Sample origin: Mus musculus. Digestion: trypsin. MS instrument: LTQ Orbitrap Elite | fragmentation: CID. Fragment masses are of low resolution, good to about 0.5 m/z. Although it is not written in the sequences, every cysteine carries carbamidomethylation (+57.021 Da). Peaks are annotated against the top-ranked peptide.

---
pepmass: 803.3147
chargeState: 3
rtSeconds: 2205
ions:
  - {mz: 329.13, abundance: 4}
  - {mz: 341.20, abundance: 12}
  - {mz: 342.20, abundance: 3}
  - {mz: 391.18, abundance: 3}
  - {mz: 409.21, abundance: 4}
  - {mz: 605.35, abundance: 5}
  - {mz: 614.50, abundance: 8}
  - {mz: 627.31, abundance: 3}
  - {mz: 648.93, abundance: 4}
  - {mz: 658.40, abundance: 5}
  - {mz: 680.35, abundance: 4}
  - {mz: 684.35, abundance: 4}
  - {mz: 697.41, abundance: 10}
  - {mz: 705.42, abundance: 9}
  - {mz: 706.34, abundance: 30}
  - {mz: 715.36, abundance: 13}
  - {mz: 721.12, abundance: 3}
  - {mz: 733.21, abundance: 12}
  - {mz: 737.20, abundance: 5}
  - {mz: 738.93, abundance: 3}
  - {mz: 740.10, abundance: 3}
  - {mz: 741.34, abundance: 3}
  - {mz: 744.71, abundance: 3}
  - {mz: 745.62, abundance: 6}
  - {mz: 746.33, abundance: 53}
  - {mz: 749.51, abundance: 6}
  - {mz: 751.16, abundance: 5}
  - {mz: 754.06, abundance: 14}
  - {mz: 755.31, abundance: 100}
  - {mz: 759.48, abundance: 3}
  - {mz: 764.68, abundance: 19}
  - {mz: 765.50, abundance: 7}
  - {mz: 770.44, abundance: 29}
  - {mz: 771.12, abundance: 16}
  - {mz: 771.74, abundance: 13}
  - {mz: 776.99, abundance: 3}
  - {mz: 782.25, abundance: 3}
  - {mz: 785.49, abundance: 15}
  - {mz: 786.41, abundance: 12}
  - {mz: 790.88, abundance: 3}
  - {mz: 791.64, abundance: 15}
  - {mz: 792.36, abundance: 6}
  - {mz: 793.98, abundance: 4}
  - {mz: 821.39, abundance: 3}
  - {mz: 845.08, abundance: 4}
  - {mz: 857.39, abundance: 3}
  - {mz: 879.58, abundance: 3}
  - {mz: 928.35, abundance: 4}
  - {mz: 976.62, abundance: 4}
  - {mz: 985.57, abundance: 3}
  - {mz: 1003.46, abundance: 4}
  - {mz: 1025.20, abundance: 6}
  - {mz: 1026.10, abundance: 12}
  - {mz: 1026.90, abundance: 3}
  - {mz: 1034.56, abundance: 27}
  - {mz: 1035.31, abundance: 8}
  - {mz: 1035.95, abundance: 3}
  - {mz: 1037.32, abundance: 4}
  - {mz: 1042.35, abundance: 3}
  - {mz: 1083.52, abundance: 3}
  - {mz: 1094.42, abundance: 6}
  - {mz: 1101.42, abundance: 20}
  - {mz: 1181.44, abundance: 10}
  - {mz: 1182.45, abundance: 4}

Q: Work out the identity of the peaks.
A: y3 at 341.20 | y7 at 821.39 | y9 at 1037.32 | y10 at 1094.42 | y11 at 1181.44 | b10 at 1042.35 | b20++ at 1034.56 | b16-H2O++ at 785.49 | b18-H3PO4++ at 879.58 | b20-H3PO4++ at 985.57 | precursor-H3PO4+++ at 771.12 | y11 M+1 at 1182.45

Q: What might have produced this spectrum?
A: TGSEHNGPM(+15.99)DGQSGSETS(+79.97)PDPPK (prob. 85%); TGSEHNGPM(+15.99)DGQSGSET(+79.97)SPDPPK (prob. 5%)

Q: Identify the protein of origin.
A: Heat shock 70 kDa protein 4L (Hspa4l, P48722), residues 802 to 824.